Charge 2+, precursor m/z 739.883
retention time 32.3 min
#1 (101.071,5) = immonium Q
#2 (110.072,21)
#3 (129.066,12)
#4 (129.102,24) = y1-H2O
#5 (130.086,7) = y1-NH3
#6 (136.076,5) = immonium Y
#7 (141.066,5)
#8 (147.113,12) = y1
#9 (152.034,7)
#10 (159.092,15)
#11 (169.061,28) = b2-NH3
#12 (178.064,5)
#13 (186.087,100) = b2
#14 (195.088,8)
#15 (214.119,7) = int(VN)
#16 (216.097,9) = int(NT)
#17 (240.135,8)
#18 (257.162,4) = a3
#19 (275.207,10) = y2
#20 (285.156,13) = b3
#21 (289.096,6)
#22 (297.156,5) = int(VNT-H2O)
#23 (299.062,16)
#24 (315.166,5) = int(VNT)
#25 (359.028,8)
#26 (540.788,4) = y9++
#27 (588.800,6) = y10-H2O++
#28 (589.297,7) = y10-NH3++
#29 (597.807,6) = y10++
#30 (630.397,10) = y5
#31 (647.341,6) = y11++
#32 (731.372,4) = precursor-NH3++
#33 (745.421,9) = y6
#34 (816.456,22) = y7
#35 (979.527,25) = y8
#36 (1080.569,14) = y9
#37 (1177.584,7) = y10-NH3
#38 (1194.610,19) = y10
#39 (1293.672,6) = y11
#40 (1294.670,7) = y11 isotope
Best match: GQVNTYADNLQKK (99%)
Modified residues: none; Chemical formula: C63H103N19O22; Intensity explained: 78%; Bonds covered: 9 of 12; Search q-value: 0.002; Source protein: Apolipoprotein A-IV (APOA4, M3W955); Location: 67-79; Organism: Felis catus; Neutral mass: 1477.751 Da

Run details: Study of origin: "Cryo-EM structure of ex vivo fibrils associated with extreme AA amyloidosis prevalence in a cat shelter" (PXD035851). The sample is from Felis catus. Conditions of this sample: strain: domestic short hair; material: kidney; health: AA amyloidosis with renal failure; setting: animal shelter. Digestion: trypsin. Spectra from Q Exactive, fragmentation method HCD.